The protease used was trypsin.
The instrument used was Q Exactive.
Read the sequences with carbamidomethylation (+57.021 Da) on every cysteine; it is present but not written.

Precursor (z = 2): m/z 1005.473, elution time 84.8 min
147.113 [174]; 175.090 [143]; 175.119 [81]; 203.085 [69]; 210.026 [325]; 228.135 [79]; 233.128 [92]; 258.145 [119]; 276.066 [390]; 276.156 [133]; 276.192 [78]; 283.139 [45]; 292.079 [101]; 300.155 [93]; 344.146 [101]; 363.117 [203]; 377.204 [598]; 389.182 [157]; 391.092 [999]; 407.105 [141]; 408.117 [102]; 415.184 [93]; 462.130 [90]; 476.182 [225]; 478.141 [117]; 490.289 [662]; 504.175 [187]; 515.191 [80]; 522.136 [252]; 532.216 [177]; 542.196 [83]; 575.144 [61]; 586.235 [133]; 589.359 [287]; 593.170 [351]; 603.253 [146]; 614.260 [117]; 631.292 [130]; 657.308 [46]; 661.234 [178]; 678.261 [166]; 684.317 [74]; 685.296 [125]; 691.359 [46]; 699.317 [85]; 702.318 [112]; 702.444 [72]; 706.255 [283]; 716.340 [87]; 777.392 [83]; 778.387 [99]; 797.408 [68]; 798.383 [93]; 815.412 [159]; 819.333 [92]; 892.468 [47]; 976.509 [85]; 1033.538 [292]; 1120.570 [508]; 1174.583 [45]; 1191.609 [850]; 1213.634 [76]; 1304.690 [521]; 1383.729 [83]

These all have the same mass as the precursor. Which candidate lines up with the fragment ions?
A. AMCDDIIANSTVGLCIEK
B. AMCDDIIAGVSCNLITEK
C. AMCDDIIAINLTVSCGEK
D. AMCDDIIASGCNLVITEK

Chosen: D (AMCDDIIASGCNLVITEK).

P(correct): 99%
Ion assignments:
- y1, 147.113
- a2, 175.090
- b2, 203.085
- NL internal, 228.135
- y2-H2O, 258.145
- CD internal, 276.066
- y2, 276.156
- MC internal, 292.079
- DDI internal, 344.146
- b3, 363.117
- y3, 377.204
- CDD internal, 391.092
- MCD internal, 407.105
- b4, 478.141
- y4, 490.289
- CDDI internal, 504.175
- MCDD internal, 522.136
- y5, 589.359
- b5, 593.170
- a6, 678.261
- y6, 702.444
- b6, 706.255
- y15-H2O²⁺, 815.412
- b7, 819.333
- y8, 976.509
- y9, 1033.538
- y10, 1120.570
- y11-NH3, 1174.583
- y11, 1191.609
- y12, 1304.690